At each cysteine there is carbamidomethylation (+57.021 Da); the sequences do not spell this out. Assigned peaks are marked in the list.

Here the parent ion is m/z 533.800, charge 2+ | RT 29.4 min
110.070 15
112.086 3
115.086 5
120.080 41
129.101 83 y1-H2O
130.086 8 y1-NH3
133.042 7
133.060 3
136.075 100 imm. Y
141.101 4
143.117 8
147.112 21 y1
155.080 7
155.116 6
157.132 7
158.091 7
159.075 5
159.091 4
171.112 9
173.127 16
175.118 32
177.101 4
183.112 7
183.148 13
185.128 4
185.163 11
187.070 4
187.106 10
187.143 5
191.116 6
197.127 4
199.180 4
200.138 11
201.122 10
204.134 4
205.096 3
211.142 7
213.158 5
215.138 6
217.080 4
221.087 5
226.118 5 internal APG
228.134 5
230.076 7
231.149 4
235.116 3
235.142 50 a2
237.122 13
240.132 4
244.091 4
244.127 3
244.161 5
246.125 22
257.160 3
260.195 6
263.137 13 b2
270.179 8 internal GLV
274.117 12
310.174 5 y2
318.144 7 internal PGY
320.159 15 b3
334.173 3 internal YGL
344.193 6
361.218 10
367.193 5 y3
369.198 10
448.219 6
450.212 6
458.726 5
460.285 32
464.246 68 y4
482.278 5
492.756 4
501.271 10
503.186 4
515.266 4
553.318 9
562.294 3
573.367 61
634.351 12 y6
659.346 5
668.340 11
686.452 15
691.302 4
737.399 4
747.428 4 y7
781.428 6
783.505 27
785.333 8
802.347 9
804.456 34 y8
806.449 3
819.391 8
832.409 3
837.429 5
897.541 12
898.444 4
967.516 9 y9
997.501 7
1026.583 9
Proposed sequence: VYGLVAPGYK
Reliability: firm, 99%
Could also be: nothing close
Modified residues: none
Formula: C52H79N11O13
Intensity explained: 39%
Cleavages seen: 8 of 9
Stretches of unproven order: V5-A6

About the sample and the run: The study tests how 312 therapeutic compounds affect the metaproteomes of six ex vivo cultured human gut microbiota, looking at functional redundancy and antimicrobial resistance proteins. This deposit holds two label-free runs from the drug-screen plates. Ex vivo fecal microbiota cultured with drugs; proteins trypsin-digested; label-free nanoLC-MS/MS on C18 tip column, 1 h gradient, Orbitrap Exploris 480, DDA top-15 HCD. Recorded for this sample: organism: human gut metagenome; material: feces (ex vivo cultured gut microbiota). Proteins were digested with trypsin. Instrument: Orbitrap Exploris 480; fragmentation: HCD.